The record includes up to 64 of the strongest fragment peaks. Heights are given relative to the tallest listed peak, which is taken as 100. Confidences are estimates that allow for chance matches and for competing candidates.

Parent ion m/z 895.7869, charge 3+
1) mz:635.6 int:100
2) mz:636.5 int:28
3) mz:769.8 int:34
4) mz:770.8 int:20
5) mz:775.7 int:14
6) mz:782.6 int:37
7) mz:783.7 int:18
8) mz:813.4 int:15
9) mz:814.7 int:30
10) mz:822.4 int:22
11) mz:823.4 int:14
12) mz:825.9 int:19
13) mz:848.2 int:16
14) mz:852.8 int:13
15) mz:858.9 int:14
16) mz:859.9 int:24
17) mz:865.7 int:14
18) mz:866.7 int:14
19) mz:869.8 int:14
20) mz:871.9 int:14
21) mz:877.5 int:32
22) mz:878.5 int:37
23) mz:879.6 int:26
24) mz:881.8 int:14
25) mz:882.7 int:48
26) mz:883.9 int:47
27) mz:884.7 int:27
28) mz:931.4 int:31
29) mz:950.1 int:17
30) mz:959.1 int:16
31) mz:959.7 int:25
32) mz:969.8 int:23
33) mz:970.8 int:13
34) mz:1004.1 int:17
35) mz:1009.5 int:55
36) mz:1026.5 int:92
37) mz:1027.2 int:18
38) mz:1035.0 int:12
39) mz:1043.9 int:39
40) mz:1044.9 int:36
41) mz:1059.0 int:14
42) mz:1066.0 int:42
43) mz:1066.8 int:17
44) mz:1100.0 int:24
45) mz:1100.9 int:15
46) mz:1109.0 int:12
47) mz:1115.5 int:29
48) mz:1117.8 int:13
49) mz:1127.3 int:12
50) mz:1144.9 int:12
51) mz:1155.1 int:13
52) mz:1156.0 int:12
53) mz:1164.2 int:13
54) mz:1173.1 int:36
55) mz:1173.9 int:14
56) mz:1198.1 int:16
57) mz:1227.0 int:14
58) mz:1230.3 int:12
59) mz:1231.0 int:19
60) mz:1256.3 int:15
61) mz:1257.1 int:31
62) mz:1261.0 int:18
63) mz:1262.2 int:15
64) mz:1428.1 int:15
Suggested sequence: DLIQEGLLSQESLDTFNFPTYVR
Estimated confidence: probable, 90%
Molecular formula: C121H185N29O40 | Calculated monoisotopic mass: 2684.3334 Da | Precursor error: +2.0 ppm | Intensity explained: 38% | Bonds covered: 11 of 22 | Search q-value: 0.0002 | Neutral mass: 2684.339 Da | Residues whose order the peaks leave open: D1-I3, E5-L7, Q10-E11, S12-D14, F16-N17, P19-V22
Annotation: y5 at 635.6; y6 +F at 782.6; y9 +TFN at 1144.9; y16++ at 959.1; y19++ +EGL at 1109.0; y20++ +Q at 1173.1; b8 at 882.7; b9 +S at 969.8; b11 +QE at 1227.0; b15++ at 822.4; b18++ +FNF at 1026.5; b22++ at 1256.3; b8-NH3 at 865.7; b19-H2O++ at 1066.0; y8 or y18++ at 1043.9; y5 isotope at 636.5; y6 isotope at 783.7; b9 isotope at 970.8

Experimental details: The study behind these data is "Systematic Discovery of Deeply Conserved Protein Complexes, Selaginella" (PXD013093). The origin of the sample is Selaginella moellendorffii. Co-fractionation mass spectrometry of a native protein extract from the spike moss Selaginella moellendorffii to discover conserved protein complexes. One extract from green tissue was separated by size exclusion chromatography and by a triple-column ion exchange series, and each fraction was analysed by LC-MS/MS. Recorded for this sample: run type: fraction series; material: green tissue; extract: native protein extract, size exclusion chromatography; fraction: SEC fraction 23. For digestion, trypsin was used. The mass spectrometer used for acquisition was Orbitrap Fusion Lumos. MS2 resolution: low (0.5 m/z tolerance).